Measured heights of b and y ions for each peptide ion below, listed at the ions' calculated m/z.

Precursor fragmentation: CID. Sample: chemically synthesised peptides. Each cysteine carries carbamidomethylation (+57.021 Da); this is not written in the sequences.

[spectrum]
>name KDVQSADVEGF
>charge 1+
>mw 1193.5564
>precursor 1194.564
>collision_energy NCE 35
ProductMz|Int.|ion
343.198|2|b3
471.256|7|b4
558.288|4|b5
566.246|1|y5
629.325|17|b6
724.315|2|y7
744.352|61|b7
843.421|66|b8
852.373|5|y8
951.442|7|y9
972.463|100|b9
1029.485|30|b10

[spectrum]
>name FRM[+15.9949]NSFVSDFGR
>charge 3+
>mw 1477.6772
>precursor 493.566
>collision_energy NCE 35
ProductMz|Int.|ion
232.140|3|y2
291.138|8|y5++
304.177|2|b2
326.647|8|b5++
340.672|18|y6++
379.209|22|y3
400.181|24|b6++
414.206|3|y7++
449.716|85|b7++
451.212|7|b3
550.745|13|b9++
565.255|2|b4
581.268|100|y5
588.261|1|y10++
624.279|3|b10++
652.287|6|b5
680.336|42|y6
799.356|16|b6
827.405|5|y7
898.424|5|b7

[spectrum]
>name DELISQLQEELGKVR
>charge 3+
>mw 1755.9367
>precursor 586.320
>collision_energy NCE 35
ProductMz|Int.|ion
245.077|15|b2
358.161|18|b3
471.245|12|b4
479.769|2|y8++
536.311|3|y9++
558.277|1|b5
600.341|5|y10++
643.857|100|y11++
700.399|72|y12++
756.941|76|y13++

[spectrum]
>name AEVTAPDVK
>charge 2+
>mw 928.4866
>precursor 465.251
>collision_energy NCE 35
ProductMz|Int.|ion
201.087|51|b2
246.181|9|y2
300.155|28|b3
365.211|23|y7++
401.203|14|b4
429.732|2|y8++
458.261|21|y4
472.240|7|b5
529.298|24|y5
630.346|86|y6
684.320|5|b7
729.414|100|y7
783.388|3|b8

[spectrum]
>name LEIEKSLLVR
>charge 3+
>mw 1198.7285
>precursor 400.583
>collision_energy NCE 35
ProductMz|Int.|ion
175.119|7|y1
243.134|28|b2
274.187|5|y2
294.197|2|y5++
350.697|1|b6++
356.218|3|b3
358.245|4|y6++
387.271|12|y3
407.239|1|b7++
422.766|7|y7++
479.308|100|y8++
485.261|2|b4
500.355|2|y4
513.316|2|b9++
543.830|29|y9++
587.388|3|y5
613.356|2|b5
715.482|1|y6

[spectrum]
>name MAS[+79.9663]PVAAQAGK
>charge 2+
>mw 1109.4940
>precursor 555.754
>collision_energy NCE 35
ProductMz|Int.|ion
203.085|17|b2
204.134|8|y2
237.637|3|y5++
273.156|3|y6++
275.171|13|y3
370.083|56|b3
371.216|20|y8++
403.230|17|y4
474.267|45|y5
490.234|13|y10++
545.304|56|y6
566.204|6|b5
637.242|4|b6
644.373|9|y7
708.279|2|b7
741.425|100|y8
836.337|3|b8
907.374|4|b9
908.424|29|y9
964.396|2|b10
979.461|8|y10

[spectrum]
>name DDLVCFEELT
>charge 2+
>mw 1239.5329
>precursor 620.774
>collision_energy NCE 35
ProductMz|Int.|ion
231.061|4|b2
233.150|8|y2
344.145|42|b3
362.192|17|y3
443.214|73|b4
491.235|63|y4
603.244|87|b5
638.303|35|y5
750.313|94|b6
798.334|100|y6
879.355|48|b7
897.402|23|y7
1008.398|44|b8
1010.486|2|y8
1121.482|63|b9

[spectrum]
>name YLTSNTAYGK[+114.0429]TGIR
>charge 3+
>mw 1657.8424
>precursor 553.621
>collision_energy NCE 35
ProductMz|Int.|ion
277.155|9|b2
344.709|1|y5++
345.224|3|y3
373.219|4|y6++
378.202|2|b3
446.272|5|y4
454.751|6|y7++
490.270|1|y8++
597.815|2|y10++
641.331|8|y11++
691.855|100|y12++
745.432|4|y6
748.397|4|y13++
908.495|4|y7

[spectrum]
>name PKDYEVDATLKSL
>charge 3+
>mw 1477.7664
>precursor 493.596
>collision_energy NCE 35
ProductMz|Int.|ion
219.134|10|y2
226.155|5|b2
281.184|5|y5++
317.148|12|b5++
347.229|15|y3
366.682|65|b6++
374.216|20|y7++
423.750|73|y8++
459.714|52|b8++
460.313|100|y4
504.245|5|b4
510.238|8|b9++
561.361|67|y5
566.780|5|b10++
569.803|2|y10++
627.317|2|y11++
630.827|45|b11++
632.398|45|y6
633.288|30|b5
674.343|65|b12++
691.364|5|y12++
732.356|30|b6
747.425|50|y7
847.383|15|b7
918.420|5|b8
1132.552|5|b10